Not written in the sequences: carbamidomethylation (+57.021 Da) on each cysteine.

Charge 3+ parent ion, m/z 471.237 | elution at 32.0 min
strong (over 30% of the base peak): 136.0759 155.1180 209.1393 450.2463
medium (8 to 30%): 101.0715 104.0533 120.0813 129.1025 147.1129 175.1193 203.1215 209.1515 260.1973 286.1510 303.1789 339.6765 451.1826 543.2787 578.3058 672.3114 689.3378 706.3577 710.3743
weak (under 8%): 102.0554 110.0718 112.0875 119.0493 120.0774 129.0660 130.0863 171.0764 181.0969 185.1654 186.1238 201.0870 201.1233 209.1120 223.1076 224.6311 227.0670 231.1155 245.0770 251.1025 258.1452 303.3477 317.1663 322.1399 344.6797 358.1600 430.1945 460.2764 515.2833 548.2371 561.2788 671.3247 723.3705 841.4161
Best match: GKEDLYQQFQR (0.99)
PTMs: none
Formula: C62H94N18O20
Calculated mass: 1410.6892 Da
Backbone bonds with an ion: 8 of 10
Fragment assignments:
y1 175.1193
y2 303.1789
y3 450.2463
y4 578.3058
y5 706.3577
b2 186.1238
b4 430.1945
b5 543.2787
y2-NH3 286.1510
y4-NH3 561.2788
y5-NH3 689.3378
a5 515.2833
ED-H2O internal 227.0670
ED internal 245.0770
KE internal 258.1452
EDL internal 358.1600
imm Q 101.0715
imm E 102.0554
imm R-NH3 112.0875
imm F 120.0813
imm Y 136.0759

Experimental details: Sample source (organism): Macrostomum lignano. Sample details: strain: DV1; material: tail tissue; extract: deglycosylated. Digestion of the proteins employed trypsin. Acquired on Q Exactive with HCD.